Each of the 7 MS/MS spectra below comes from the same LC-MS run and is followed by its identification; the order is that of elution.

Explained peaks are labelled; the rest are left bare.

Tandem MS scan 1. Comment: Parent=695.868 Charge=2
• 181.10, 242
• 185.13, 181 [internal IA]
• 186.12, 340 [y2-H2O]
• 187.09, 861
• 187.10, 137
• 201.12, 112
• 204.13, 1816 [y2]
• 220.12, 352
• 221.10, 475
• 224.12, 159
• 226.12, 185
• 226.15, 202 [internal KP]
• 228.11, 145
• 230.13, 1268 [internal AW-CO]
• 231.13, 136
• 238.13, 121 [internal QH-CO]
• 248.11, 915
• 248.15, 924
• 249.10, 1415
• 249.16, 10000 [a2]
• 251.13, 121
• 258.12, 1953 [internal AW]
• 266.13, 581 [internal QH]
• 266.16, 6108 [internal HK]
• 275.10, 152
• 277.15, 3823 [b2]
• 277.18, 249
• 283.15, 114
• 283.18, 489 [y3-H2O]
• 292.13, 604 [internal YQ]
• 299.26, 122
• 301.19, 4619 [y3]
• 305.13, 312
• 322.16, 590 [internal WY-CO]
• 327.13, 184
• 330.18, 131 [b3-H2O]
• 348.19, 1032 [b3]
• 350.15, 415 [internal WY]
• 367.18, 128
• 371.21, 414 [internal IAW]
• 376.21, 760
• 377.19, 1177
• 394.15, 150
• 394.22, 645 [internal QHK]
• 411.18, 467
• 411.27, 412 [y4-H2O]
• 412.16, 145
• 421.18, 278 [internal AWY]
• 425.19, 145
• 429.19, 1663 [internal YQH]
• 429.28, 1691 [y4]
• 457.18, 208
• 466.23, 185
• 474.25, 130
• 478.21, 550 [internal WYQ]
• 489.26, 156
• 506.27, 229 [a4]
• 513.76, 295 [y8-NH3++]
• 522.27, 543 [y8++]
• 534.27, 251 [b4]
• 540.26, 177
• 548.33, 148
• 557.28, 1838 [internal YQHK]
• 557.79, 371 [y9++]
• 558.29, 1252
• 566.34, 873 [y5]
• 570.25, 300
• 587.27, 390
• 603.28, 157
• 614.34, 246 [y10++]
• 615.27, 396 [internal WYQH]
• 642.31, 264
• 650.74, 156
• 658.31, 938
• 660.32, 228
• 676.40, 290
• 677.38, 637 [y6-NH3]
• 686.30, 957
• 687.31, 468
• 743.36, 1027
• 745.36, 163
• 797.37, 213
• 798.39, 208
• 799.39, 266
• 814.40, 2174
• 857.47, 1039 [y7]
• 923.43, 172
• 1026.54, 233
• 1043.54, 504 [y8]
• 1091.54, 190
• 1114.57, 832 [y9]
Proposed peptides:
1. YIAWYQHKPGK, 99%
Mods: none | Monoisotopic mass: 1389.7194 Da | Share of listed intensity explained: 69% | Neutral mass: 1389.721 Da | Order not shown by the fragments: Y5-Q6, G10-K11

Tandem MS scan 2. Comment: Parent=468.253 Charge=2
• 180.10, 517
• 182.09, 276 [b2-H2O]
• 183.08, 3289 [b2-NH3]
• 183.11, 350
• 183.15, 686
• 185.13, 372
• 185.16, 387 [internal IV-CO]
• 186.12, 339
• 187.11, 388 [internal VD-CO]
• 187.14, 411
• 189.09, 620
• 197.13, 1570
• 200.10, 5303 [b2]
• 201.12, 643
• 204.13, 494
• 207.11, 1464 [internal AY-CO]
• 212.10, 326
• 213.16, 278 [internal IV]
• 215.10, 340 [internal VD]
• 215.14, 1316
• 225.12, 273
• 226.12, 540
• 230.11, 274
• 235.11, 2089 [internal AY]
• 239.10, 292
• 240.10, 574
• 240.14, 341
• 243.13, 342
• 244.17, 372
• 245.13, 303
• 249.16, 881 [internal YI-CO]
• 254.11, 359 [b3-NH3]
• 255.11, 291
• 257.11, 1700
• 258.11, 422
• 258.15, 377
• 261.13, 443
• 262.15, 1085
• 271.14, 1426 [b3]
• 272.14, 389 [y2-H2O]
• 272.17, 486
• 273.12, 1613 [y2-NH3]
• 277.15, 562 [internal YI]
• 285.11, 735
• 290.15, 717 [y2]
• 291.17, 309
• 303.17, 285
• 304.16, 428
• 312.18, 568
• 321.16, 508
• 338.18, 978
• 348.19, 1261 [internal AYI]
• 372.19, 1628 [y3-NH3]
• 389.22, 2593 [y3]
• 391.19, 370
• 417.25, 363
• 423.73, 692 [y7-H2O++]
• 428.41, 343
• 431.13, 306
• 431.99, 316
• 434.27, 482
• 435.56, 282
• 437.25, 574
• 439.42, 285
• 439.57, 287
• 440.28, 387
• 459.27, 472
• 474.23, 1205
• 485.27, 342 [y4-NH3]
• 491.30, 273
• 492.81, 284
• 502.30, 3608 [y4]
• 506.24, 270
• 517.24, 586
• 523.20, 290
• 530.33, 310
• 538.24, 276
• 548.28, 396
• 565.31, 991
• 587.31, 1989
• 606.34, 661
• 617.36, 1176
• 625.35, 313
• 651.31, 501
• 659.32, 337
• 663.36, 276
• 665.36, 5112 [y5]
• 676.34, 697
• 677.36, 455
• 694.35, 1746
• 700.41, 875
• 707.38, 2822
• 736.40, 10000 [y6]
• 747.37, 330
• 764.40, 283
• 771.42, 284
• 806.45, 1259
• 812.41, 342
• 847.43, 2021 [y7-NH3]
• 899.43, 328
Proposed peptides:
1. AQAYIVDR, 99%
Mods: none | Monoisotopic mass: 934.4872 Da | Share of listed intensity explained: 52% | Neutral mass: 934.491 Da | Order not shown by the fragments: A1-Q2, D7-R8

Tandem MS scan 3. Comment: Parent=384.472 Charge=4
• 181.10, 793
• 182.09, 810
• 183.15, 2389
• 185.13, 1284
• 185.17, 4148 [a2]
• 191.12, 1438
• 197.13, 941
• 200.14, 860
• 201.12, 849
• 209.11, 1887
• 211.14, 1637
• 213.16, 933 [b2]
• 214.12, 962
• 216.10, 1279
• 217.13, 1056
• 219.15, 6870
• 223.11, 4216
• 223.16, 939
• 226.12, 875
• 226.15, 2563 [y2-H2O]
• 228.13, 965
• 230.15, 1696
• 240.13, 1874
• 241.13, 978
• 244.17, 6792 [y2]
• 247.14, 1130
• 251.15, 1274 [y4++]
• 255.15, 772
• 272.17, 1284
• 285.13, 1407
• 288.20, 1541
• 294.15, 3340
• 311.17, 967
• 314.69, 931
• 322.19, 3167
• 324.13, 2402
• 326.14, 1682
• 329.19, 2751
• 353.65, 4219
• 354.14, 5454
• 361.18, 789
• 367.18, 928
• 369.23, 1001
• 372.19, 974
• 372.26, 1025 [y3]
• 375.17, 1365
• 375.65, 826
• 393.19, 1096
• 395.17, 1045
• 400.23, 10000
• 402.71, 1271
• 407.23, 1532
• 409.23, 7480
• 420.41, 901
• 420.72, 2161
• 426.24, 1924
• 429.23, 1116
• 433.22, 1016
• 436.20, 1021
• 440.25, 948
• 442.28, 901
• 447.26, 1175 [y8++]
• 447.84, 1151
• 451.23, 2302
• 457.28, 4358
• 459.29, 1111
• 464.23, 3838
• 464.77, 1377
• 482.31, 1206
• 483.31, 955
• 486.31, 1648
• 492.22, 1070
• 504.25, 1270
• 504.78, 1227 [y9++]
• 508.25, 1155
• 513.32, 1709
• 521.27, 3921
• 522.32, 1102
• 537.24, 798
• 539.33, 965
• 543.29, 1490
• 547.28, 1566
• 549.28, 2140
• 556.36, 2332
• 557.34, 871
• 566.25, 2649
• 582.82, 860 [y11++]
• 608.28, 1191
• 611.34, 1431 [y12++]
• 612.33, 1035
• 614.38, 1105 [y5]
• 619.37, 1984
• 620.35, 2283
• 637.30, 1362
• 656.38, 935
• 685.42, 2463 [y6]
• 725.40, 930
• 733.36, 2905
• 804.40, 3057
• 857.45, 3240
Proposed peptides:
1. VLTGGVDAHALEKPK, 90%
Mods: none | Monoisotopic mass: 1533.8515 Da | Share of listed intensity explained: 13% | Neutral mass: 1533.859 Da | Order not shown by the fragments: V1-L2, G5-V6, A8-H9, P14-K15

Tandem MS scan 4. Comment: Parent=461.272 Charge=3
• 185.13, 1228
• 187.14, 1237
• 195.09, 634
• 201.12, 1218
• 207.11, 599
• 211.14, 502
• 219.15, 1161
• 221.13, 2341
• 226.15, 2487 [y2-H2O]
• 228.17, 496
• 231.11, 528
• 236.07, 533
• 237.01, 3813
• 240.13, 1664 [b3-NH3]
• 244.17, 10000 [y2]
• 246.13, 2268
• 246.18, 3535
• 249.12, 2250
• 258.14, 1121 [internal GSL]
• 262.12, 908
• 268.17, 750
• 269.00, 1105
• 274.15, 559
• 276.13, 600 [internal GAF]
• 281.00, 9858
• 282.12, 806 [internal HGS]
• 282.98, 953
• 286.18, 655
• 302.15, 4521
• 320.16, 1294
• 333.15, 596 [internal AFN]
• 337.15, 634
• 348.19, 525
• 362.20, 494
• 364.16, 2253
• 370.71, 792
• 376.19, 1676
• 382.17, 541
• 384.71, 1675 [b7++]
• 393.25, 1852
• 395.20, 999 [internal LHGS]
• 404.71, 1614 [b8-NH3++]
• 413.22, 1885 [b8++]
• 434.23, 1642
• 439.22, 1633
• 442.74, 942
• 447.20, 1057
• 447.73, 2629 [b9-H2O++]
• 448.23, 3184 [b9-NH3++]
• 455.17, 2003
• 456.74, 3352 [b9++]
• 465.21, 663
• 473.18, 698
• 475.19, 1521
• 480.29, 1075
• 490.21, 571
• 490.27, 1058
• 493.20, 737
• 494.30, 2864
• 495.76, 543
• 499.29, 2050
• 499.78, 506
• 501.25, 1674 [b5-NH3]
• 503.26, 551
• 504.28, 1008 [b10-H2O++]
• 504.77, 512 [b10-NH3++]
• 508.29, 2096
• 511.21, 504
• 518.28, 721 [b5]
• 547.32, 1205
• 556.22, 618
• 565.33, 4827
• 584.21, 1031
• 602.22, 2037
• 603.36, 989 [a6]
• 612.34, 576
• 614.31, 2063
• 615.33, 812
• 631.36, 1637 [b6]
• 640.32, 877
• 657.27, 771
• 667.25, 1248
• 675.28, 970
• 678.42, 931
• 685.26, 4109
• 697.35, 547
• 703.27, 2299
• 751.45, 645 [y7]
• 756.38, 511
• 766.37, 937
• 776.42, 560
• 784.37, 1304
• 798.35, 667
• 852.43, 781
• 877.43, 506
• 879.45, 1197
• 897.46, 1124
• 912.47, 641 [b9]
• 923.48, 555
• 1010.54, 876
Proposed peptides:
1. KGAFNLHGSLLPK, 98%
Mods: none | Monoisotopic mass: 1380.7878 Da | Share of listed intensity explained: 27% | Neutral mass: 1380.794 Da | Order not shown by the fragments: K1-N5, P12-K13

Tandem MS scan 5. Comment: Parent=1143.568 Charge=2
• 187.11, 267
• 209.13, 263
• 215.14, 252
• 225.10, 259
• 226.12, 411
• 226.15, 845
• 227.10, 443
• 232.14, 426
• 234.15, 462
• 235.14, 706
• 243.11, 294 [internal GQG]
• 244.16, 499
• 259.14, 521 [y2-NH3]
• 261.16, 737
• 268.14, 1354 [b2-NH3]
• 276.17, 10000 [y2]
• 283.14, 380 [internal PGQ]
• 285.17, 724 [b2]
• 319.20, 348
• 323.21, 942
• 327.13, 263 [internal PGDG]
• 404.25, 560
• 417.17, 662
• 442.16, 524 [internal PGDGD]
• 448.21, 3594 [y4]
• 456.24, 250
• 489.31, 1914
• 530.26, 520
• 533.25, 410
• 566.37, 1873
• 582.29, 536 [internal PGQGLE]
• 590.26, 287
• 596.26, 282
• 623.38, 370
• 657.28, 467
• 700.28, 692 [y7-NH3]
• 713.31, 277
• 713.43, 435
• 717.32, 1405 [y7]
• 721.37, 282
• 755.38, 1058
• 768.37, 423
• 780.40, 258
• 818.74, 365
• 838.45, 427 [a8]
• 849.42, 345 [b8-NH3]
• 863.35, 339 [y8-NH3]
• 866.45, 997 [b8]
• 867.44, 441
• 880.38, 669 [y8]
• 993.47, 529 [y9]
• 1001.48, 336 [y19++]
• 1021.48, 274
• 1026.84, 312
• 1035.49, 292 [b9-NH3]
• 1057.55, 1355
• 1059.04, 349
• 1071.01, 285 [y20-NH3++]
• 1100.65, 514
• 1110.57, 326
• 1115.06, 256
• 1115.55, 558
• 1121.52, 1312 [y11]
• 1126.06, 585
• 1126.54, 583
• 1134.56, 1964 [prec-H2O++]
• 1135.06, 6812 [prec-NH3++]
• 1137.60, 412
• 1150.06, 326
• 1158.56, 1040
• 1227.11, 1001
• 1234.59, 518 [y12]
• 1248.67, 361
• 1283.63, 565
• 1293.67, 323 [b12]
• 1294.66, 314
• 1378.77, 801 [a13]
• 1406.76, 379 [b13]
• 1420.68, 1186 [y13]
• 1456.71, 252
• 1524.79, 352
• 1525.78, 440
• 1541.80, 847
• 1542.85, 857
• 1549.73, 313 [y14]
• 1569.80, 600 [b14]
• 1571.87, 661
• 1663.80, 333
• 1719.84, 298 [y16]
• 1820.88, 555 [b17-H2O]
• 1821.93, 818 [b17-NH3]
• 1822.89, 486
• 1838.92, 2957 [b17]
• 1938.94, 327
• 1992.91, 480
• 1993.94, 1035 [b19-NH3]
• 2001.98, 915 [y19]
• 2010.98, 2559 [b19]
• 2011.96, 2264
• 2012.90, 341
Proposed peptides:
1. QRPGQGLEWIGAIYPGDGDTR, 99%
Mods: none | Monoisotopic mass: 2285.1189 Da | Share of listed intensity explained: 58% | Neutral mass: 2285.121 Da | Order not shown by the fragments: Q1-R2, P3-Q5, G6-L7, G11-A12, P15-D17, G18-D19, T20-R21

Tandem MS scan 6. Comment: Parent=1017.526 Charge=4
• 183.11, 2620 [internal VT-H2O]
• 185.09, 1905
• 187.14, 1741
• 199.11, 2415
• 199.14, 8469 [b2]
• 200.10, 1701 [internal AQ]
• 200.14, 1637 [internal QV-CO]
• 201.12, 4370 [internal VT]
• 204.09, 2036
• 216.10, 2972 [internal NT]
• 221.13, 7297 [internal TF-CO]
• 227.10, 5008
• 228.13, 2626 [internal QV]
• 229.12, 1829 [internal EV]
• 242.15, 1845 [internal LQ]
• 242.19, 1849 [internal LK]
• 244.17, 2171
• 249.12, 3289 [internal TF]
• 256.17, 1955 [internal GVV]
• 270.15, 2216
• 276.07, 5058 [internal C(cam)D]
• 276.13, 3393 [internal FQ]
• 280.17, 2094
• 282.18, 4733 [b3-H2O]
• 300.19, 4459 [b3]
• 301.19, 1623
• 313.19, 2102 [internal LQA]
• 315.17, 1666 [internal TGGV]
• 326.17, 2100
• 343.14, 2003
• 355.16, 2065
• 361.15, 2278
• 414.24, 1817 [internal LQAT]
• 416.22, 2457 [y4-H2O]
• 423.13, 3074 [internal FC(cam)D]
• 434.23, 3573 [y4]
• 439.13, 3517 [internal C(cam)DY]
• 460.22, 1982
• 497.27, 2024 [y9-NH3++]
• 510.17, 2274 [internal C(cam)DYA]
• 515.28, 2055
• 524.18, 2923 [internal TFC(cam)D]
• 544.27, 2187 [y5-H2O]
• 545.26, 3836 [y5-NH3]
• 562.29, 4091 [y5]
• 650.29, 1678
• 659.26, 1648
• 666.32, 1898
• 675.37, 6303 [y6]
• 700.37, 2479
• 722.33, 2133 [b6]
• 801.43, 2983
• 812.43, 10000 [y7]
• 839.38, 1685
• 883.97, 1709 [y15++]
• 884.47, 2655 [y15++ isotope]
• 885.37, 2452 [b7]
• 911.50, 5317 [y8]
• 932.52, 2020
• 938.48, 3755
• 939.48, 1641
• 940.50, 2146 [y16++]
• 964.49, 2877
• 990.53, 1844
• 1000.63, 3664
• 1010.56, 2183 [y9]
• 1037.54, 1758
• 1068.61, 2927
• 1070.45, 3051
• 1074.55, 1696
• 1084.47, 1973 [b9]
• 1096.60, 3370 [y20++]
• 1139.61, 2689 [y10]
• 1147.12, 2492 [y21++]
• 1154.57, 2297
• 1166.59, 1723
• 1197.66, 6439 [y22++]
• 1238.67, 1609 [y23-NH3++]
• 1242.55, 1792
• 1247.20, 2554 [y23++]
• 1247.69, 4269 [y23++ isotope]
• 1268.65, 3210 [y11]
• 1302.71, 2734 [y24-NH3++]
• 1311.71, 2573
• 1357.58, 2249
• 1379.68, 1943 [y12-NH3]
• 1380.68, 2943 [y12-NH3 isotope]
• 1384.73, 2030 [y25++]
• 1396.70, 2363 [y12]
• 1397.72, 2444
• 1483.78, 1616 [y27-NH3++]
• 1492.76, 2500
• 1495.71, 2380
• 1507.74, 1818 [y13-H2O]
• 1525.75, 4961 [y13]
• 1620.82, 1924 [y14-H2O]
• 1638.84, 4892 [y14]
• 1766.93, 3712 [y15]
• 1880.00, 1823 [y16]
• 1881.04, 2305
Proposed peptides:
1. VVTFC(cam)DYAQNTFQVTTGGVVLKLEQEEVVHLQATDK, 90%
Mods: carbamidomethylation on C5 | Monoisotopic mass: 4066.0357 Da | Share of listed intensity explained: 68% | Neutral mass: 4066.075 Da | Order not shown by the fragments: F4-D6, A8-Q9, N10-T11, F12-Q13, G17-V20, A33-K36

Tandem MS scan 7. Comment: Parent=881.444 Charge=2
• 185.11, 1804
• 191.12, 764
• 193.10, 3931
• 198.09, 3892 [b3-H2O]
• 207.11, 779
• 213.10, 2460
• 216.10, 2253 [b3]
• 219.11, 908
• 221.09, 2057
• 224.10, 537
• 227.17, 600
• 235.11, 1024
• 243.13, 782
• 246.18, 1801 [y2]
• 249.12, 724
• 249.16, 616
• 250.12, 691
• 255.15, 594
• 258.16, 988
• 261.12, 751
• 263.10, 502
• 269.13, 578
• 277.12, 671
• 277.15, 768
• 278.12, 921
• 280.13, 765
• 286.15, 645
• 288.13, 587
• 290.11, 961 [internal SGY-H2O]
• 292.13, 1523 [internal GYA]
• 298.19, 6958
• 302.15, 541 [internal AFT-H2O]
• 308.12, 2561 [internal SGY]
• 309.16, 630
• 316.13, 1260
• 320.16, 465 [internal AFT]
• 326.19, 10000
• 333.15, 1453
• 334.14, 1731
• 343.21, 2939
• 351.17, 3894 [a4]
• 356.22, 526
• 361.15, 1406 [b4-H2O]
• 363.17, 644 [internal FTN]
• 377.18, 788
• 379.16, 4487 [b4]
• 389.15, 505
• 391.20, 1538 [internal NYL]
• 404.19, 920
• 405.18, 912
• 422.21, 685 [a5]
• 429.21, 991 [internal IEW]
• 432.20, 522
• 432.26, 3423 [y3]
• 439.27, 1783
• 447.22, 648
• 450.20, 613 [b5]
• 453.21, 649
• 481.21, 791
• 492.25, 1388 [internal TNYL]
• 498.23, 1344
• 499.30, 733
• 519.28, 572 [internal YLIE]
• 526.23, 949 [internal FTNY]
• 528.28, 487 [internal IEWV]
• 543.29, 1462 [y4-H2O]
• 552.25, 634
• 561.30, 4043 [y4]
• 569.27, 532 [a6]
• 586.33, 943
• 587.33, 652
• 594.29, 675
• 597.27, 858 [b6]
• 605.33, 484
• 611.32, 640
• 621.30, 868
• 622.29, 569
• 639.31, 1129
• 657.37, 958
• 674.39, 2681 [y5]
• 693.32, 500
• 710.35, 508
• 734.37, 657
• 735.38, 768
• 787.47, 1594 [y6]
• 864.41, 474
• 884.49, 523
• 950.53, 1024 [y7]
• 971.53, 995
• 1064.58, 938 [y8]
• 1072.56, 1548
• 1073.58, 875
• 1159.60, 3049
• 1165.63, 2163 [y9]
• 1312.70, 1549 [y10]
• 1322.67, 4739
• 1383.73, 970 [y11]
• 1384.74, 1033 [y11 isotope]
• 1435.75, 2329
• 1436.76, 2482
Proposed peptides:
1. ASGYAFTNYLIEWVK, 99%
Mods: none | Monoisotopic mass: 1760.8774 Da | Share of listed intensity explained: 38% | Neutral mass: 1760.873 Da | Order not shown by the fragments: A1-G3, V14-K15

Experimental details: Protein cleavage by trypsin. The spectra come from Q Exactive, and fragmentation was by HCD.